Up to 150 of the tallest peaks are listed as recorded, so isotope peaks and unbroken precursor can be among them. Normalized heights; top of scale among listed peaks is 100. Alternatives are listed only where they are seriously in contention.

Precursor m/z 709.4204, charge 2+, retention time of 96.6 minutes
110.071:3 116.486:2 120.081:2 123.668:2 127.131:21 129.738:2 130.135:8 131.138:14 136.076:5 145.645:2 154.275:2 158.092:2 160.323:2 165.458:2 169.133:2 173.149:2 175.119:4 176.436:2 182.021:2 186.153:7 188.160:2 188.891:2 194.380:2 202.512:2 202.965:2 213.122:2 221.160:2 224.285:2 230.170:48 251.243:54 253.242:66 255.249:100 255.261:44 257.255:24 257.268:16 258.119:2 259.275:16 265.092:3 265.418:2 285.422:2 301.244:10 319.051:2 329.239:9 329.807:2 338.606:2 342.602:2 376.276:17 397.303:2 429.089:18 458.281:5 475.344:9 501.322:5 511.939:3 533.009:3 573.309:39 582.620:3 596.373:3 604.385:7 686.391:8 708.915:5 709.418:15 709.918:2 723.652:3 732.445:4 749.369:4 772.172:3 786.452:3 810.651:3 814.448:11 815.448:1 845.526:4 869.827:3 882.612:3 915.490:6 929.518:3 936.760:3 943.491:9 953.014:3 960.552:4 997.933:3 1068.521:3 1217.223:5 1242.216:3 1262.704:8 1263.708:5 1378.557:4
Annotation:
y1	376.276
y2	475.344
y3	604.385
y4	732.445
y5	845.526
y6	960.552
b1	329.239
b2	458.281
b3	573.309
b4	686.391
b5	814.448
b6	943.491
a1	301.244
a5	786.452
p(2+)	709.418
tag ion	230.170
reporter	127.131
reporter	130.135
reporter	131.138
p(2+)+i	709.918
b5+i	815.448
Candidates, best first:
* (tmt)-VEDIQEVK(tmt) | 99%
Modified residues: a TMT 6/10/11-plex tag on the N-terminus and a TMT 6/10/11-plex tag on K8
Formula: C57[13C]8H110N12[15N]2O20
Calculated monoisotopic mass: 1416.8230 Da
Precursor error: +2.3 ppm
Intensity explained: 33%
Bonds covered: 7 of 7
Observed mass: 1416.826 Da
Residues the ladder does not order: none

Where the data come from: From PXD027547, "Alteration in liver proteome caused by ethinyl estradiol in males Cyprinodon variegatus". Biological source: Cyprinodon variegatus. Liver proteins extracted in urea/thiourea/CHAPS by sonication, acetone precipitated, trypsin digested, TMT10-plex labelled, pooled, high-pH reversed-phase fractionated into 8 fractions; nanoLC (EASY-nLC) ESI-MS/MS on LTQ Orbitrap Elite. Experimental condition: run type: fraction series; material: liver; sex: male; TMT mix: 5 ethinyl estradiol 100 ng/L pools and 5 solvent control (DMSO) pools; time: 7 days exposure. Digestion enzyme: trypsin. Spectrometer: LTQ Orbitrap Elite.